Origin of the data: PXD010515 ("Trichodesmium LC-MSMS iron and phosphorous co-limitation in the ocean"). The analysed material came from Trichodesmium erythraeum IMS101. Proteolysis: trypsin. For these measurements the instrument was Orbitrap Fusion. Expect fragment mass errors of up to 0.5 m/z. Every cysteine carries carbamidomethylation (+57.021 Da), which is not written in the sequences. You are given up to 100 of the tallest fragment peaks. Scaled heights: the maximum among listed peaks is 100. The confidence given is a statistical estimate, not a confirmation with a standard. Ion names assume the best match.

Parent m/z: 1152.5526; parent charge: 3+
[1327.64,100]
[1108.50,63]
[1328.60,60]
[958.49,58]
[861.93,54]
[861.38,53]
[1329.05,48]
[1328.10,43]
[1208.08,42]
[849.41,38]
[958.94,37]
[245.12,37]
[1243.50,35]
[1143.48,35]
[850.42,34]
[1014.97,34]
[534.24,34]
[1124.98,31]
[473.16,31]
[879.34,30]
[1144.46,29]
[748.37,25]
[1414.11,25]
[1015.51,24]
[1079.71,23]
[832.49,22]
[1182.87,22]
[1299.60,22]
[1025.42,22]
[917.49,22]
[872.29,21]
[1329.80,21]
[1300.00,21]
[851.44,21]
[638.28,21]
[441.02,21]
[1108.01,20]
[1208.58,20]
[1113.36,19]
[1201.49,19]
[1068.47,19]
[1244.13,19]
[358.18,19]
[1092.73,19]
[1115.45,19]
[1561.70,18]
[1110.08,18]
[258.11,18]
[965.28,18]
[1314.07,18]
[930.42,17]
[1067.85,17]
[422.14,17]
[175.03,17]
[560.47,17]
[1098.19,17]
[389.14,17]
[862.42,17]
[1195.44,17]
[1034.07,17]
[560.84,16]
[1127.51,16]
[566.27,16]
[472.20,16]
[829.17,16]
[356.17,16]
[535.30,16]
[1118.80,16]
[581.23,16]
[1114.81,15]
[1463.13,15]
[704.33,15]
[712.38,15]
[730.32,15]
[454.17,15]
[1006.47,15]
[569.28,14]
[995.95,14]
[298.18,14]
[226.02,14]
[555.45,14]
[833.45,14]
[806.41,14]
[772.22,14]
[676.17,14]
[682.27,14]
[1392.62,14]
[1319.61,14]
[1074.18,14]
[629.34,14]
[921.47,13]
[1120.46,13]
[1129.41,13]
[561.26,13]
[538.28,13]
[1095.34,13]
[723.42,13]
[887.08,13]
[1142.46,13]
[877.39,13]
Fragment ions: 175.03 is y1 +R | 534.24 is y4 +LFV | 849.41 is y7 +GEE | 1120.46 is y9 +RD | 560.84 is y9++ | 861.38 is y14++ | 930.42 is y15++ +H | 958.49 is y16++ +G | 1014.97 is y17++ +L | 1108.50 is y18++ +W | 1143.48 is y19++ +A | 1208.08 is y20++ +Q | 1243.50 is y21++ +A | 1299.60 is y22++ +L | 1328.10 is y23++ +G | 1414.11 is y25++ +GD | 1068.47 is y28+++ +M[+15.9949]NN | 629.34 is b6 | 1025.42 is b11-NH3 | 535.30 is y4 isotope
Proposed sequence: VGPM[+15.9949]NNGDGLAQAWLGHPIFEDRDGEELFVR
Assignment confidence: secure
Modified residues: oxidation on M4; Formula: C152H227N43O48S; Monoisotopic mass: 3454.6364 Da; Mass error: -0.1 ppm; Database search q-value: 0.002; Source protein: Photosystem II CP47 reaction center protein (psbB, Q10VU0); Protein positions: 327-357; Species: Trichodesmium erythraeum; Observed mass: 3454.636 Da; Order not shown by the fragments: V1-P3, M4-N6, G7-D8, P18-D22, R23-D24, G25-E27, L28-V30